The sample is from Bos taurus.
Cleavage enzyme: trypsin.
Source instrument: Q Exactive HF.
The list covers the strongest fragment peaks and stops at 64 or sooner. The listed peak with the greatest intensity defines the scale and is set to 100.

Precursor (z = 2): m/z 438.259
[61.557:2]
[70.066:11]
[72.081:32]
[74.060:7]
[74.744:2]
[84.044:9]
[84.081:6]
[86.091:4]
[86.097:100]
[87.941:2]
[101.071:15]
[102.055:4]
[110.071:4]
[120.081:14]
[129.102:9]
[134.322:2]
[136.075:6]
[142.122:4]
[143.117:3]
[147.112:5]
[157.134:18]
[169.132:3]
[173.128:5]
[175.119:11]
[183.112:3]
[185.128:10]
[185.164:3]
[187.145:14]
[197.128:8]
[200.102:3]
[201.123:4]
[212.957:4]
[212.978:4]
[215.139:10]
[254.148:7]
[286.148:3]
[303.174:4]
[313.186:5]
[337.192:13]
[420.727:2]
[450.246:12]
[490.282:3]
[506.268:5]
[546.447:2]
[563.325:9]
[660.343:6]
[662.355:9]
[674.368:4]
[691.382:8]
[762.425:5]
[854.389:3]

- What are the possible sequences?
  LAQIFQR
Confidence in the match: confident
Lower-ranked matches: none in contention

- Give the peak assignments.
  - y1 +R, 175.119
- y2 +Q, 303.174
- y3 +F, 450.246
- y4 +I, 563.325
- y5 +Q, 691.382
- y6 +A, 762.425
- b2 +LA, 185.128
- b3 +Q, 313.186
- y2-NH3, 286.148
- y5-NH3, 674.368
- a2, 157.134
- internal AQ, 200.102
- Imm-Q-NH3, 84.044
- Imm-L/I, 86.097
- Imm-Q, 101.071
- Imm-F, 120.081

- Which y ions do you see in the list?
  y1, y2, y3, y4, y5 and y6.

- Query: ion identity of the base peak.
  Identity of m/z 86.097: Imm-L/I - the immonium ion of leucine or isoleucine.

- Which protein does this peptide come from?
  Peroxisomal biosis factor 26 (PEX26, A0AAA9SBI2), residues 308 to 314.